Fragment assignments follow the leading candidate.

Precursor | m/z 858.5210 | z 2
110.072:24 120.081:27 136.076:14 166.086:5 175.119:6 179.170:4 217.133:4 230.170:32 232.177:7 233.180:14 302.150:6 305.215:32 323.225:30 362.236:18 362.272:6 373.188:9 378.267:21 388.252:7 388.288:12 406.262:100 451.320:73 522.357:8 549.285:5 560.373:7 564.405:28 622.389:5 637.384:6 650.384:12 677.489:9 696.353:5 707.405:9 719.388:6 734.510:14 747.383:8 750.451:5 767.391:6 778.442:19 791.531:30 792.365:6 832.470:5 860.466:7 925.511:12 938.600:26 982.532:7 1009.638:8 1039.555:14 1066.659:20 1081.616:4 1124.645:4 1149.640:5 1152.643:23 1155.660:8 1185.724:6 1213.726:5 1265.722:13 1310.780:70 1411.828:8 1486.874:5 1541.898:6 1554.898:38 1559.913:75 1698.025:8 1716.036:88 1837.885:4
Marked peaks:
120.08 imm(F)
302.15 internal PFG
305.22 tag ion
373.19 internal PFGA
378.27 a1
406.26 b1
451.32 y1
564.41 y2
622.39 a3
650.38 b3
677.49 y3
707.41 b4
734.51 y4
750.45 a5
778.44 b5
791.53 y5
925.51 b6
938.60 y6
982.53 b7
1009.64 y7
1039.56 b8
1066.66 y8
1124.65 a9
1152.64 b9
1213.73 y9
1265.72 b10
1310.78 y10
1716.04 p
Call: [TMTpro]-TPFGAFGGLLK[TMTpro]
Certainty: 99%
Chemical formula: C70[13C]14H132N14[15N]4O19 | Calculated monoisotopic mass: 1715.0267 Da | Matched intensity: 62% | Backbone bonds with an ion: 10 of 10 | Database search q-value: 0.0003 | Taxon: Python bivittatus | Precursor neutral mass: 1715.027 Da | Residues whose order the peaks leave open: none

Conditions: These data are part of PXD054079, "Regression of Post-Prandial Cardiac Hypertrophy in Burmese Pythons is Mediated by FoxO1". This sample is of Python bivittatus origin. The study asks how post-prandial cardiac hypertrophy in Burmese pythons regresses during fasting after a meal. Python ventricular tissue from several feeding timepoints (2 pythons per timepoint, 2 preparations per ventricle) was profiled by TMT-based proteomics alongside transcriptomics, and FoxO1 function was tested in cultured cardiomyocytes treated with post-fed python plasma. The sample: material: heart ventricle tissue; mixed: pooled feeding timepoints (TMT multiplex). The enzyme used for digestion was trypsin. MS/MS acquired on Q Exactive HF-X. Note that fragments of known charge are reported as if singly charged.